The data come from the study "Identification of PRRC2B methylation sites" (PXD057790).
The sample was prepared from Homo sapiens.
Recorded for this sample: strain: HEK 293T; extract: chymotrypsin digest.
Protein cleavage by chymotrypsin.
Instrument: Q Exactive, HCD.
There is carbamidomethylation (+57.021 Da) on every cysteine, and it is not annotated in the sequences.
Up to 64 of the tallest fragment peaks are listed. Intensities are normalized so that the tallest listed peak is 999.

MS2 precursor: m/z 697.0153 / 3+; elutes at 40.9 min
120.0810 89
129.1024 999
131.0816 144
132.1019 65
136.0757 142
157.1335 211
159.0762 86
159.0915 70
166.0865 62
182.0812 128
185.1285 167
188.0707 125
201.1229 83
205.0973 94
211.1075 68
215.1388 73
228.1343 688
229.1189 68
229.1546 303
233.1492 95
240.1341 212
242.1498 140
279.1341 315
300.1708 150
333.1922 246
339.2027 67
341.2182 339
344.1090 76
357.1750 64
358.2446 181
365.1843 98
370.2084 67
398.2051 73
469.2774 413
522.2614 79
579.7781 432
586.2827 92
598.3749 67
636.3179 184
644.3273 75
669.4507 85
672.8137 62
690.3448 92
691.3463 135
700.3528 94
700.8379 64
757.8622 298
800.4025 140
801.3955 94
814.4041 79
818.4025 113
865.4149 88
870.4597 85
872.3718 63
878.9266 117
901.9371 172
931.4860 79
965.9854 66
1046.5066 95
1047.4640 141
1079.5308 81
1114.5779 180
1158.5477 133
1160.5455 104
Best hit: SAKGGRGDVGSADIQDLEKW (99%)
Molecular formula: C88H141N27O32
Error: +0.2 ppm
Share of listed intensity explained: 31%
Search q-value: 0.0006
Species: Homo sapiens
Termini: one end was not made by the enzyme
Order taken from the database: S1-A2, G4-D8, V9-A12
Fragment assignments: 131.08 -> a2, 159.08 -> b2, 159.09 -> imm W, 205.10 -> y1, 333.19 -> y2, 357.18 -> DIQ internal, 365.18 -> b8^2+, 522.26 -> b12^2+, 579.78 -> b13^2+, 636.32 -> b14^2+, 644.33 -> y18^3+, 690.34 -> y5, 691.35 -> precursor-NH3^3+, 700.35 -> b15^2+, 757.86 -> b16^2+, 814.40 -> b17^2+, 818.40 -> y6, 878.93 -> b18^2+, 901.94 -> y17^2+, 931.49 -> y7, 965.99 -> y18^2+, 1046.51 -> y8, 1158.55 -> b13